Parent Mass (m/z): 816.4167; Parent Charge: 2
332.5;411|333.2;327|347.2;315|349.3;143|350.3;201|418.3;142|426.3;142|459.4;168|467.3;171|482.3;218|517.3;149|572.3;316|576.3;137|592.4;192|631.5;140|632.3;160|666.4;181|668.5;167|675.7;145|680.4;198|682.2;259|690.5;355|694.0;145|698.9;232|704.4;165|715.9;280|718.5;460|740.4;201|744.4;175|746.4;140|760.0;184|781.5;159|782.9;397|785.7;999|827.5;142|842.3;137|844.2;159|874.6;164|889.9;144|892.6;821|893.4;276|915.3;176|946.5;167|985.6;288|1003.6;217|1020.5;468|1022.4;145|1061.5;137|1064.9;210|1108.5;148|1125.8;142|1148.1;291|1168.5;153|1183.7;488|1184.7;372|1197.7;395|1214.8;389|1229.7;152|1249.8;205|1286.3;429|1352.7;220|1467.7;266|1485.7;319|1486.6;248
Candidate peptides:
#1 TTFVYQSSSNVATVK (prob. 99%)
Modifications: none
Chemical formula: C72H114N18O25
Calculated monoisotopic mass: 1630.8203 Da
Mass error: -0.9 ppm
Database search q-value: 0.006
Neutral mass: 1630.819 Da
Order taken from the database: T1-F3, T13-V14
Annotation:
332.5;411 <unassigned>|333.2;327 <unassigned>|347.2;315 <y3>|349.3;143 <unassigned>|350.3;201 <b3>|418.3;142 <y4>|426.3;142 <unassigned>|459.4;168 <unassigned>|467.3;171 <unassigned>|482.3;218 <unassigned>|517.3;149 <y5>|572.3;316 <unassigned>|576.3;137 <unassigned>|592.4;192 <y11(2+)>|631.5;140 <y6>|632.3;160 <unassigned>|666.4;181 <unassigned>|668.5;167 <unassigned>|675.7;145 <unassigned>|680.4;198 <unassigned>|682.2;259 <unassigned>|690.5;355 <unassigned>|694.0;145 <unassigned>|698.9;232 <unassigned>|704.4;165 <unassigned>|715.9;280 <unassigned>|718.5;460 <y7>|740.4;201 <b6>|744.4;175 <unassigned>|746.4;140 <unassigned>|760.0;184 <unassigned>|781.5;159 <unassigned>|782.9;397 <unassigned>|785.7;999 <unassigned>|827.5;142 <b7>|842.3;137 <unassigned>|844.2;159 <unassigned>|874.6;164 <unassigned>|889.9;144 <unassigned>|892.6;821 <y9>|893.4;276 <y9 iso1>|915.3;176 <unassigned>|946.5;167 <unassigned>|985.6;288 <unassigned>|1003.6;217 <y10-NH3>|1020.5;468 <y10>|1022.4;145 <unassigned>|1061.5;137 <unassigned>|1064.9;210 <unassigned>|1108.5;148 <unassigned>|1125.8;142 <unassigned>|1148.1;291 <unassigned>|1168.5;153 <unassigned>|1183.7;488 <y11>|1184.7;372 <y11 iso1>|1197.7;395 <unassigned>|1214.8;389 <b11>|1229.7;152 <unassigned>|1249.8;205 <unassigned>|1286.3;429 <unassigned>|1352.7;220 <unassigned>|1467.7;266 <b14-H2O>|1485.7;319 <b14>|1486.6;248 <b14 iso1>

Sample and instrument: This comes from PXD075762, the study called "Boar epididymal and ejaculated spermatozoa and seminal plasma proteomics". The biological material was derived from Sus scrofa domesticus. Digestion enzyme: trypsin. These are CID spectra acquired on LTQ Orbitrap Velos. Fragment m/z values are accurate only to about 0.5.